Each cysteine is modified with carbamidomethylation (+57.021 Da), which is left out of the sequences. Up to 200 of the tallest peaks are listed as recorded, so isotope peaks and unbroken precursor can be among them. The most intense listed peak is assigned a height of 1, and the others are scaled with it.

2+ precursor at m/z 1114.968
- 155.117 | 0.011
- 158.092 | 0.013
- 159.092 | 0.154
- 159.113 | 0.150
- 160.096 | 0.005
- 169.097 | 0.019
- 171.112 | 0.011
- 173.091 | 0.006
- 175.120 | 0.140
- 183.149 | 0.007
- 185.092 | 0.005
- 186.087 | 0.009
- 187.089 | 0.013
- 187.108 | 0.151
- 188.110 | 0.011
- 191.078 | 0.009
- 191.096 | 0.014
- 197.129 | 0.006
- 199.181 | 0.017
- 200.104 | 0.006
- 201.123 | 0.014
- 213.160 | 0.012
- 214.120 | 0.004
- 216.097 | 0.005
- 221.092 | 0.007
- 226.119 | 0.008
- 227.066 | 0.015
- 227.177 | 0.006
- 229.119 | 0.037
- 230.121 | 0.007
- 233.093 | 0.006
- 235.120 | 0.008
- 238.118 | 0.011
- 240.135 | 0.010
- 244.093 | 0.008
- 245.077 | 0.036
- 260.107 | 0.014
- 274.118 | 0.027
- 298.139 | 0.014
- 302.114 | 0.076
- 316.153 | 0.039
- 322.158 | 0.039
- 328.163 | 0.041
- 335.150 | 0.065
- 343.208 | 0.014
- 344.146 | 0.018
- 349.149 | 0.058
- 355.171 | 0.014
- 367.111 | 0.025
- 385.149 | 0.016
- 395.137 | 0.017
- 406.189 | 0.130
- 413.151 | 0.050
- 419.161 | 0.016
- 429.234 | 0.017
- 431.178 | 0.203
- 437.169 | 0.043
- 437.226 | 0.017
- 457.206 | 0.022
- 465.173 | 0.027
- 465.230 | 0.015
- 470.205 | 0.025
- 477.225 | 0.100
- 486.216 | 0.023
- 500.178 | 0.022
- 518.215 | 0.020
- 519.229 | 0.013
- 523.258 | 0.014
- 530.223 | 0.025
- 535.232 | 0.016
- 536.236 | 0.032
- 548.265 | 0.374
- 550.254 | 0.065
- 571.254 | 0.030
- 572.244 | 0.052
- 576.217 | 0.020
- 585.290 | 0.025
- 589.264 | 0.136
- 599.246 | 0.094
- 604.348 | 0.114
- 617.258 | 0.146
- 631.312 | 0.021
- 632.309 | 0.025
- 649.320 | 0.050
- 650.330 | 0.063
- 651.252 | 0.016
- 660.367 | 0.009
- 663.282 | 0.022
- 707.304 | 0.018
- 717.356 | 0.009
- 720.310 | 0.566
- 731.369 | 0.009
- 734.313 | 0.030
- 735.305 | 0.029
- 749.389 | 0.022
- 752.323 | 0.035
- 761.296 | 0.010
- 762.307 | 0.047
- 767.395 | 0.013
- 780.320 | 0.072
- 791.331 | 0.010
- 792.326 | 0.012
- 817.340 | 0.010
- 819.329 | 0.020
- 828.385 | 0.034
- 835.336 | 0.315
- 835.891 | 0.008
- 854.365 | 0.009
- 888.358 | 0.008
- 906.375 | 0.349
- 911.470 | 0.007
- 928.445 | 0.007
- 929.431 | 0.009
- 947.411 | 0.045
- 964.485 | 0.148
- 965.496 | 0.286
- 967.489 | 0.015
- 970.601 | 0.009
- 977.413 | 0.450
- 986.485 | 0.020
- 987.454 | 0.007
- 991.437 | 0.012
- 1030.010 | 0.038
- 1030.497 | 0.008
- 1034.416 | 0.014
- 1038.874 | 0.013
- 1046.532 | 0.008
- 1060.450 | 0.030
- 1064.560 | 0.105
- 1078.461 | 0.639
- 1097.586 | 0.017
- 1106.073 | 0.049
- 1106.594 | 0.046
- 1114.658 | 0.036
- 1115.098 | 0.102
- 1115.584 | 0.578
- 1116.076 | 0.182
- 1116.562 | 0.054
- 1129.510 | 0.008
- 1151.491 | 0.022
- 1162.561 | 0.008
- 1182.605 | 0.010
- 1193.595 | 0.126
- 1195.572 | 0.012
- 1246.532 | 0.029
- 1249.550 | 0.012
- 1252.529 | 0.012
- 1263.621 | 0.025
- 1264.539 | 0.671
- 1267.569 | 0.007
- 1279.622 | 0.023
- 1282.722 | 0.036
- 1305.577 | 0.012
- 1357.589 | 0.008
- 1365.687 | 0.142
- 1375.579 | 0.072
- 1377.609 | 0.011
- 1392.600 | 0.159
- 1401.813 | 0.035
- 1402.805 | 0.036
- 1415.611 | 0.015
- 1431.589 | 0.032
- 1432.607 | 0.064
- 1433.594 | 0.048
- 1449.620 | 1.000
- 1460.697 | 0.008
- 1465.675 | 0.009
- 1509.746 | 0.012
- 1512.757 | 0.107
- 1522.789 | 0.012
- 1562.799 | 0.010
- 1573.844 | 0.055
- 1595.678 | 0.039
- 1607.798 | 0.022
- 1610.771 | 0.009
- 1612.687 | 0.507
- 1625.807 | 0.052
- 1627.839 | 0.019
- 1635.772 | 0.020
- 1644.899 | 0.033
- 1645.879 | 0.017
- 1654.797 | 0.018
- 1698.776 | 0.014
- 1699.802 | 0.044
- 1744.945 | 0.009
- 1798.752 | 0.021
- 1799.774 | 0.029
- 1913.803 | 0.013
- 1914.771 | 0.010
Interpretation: SVEDWYGQWTAADGDAAACR
ID confidence: very high, 99%
Chemical formula: C95H133N27O34S
Share of listed intensity explained: 63%
Cleavages seen: 17 of 19
Protein: biotin--[biotin carboxyl-carrier protein] ligase (birA3, A0ABY3Z4K1)
Location: 212-231
Organism: Streptomyces rimosus
Residues the ladder does not order: S1-V2, G14-D15
What each peak is: 158.09 (y1-NH3); 159.09 (imm(W)); 159.11 (a2); 160.10 (imm(W) isotope); 169.10 (b2-H2O); 173.09 (internal TA); 175.12 (y1); 186.09 (internal GQ); 187.11 (b2); 188.11 (b2 isotope); 201.12 (internal VE-CO); 214.12 (internal AAA); 221.09 (internal YG); 227.07 (internal ED-H2O); 229.12 (internal VE); 230.12 (internal VE isotope); 244.09 (internal ADG); 245.08 (internal ED); 274.12 (internal DW-CO); 298.14 (b3-H2O); 302.11 (internal DW); 316.15 (b3); 335.15 (y2); 344.15 (internal VED); 349.15 (internal YGQ); 406.19 (y3); 431.18 (b4); 477.23 (y4); 530.22 (internal VEDW); 535.23 (internal WYGQ); 548.27 (y5); 589.26 (a5); 599.25 (b5-H2O); 617.26 (b5); 720.31 (y7); 752.32 (a6); 762.31 (b6-H2O); 780.32 (b6); 819.33 (b7-H2O); 835.34 (y8); 888.36 (y9-H2O); 906.38 (y9); 977.41 (y10); 1060.45 (y11-H2O); 1078.46 (y11); 1151.49 (b9); 1246.53 (y12-H2O); 1252.53 (b10); 1264.54 (y12); 1375.58 (y13-NH3); 1392.60 (y13); 1432.61 (y14-NH3); 1449.62 (y14); 1612.69 (y15); 1798.75 (y16); 1913.80 (y17)

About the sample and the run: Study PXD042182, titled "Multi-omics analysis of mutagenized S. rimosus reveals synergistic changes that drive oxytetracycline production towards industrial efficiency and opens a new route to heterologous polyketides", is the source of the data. The sample is from Streptomyces rimosus subsp. rimosus. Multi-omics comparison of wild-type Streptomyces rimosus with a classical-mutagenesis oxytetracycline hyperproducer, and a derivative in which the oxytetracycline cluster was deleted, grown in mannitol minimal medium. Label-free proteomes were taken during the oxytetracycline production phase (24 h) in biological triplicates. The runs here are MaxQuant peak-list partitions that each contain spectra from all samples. The sample: material: cells. Digested with trypsin. Which instrument? Q Exactive HF. Peaks come from MaxQuant's processed lists, in which most multiply charged fragments are given as 1+.